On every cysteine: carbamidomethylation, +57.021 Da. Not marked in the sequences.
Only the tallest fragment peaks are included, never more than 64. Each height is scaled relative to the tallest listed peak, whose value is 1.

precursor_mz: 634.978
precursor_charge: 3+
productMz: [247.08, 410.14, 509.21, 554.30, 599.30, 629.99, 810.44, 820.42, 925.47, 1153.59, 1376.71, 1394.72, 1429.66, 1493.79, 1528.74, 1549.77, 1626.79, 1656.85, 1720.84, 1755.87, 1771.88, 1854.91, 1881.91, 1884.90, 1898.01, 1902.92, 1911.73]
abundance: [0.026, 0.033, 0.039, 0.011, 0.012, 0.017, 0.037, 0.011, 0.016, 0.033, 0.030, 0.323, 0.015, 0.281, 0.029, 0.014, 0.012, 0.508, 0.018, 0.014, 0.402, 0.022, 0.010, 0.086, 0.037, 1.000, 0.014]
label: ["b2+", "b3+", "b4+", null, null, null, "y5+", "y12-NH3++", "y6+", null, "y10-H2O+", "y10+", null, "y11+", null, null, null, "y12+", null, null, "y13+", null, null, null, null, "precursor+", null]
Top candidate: MDYVEINIDHK[hydroxyisobutyryl]FHR
Reliability: very low
Neutral mass: 1901.912 Da

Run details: Material from Mus musculus was analysed. Conditions of this sample: material: kidney. Proteins were proteolysed with trypsin. Instrument used: timsTOF Pro. The software merged each recognised isotope cluster into one peak at charge 1.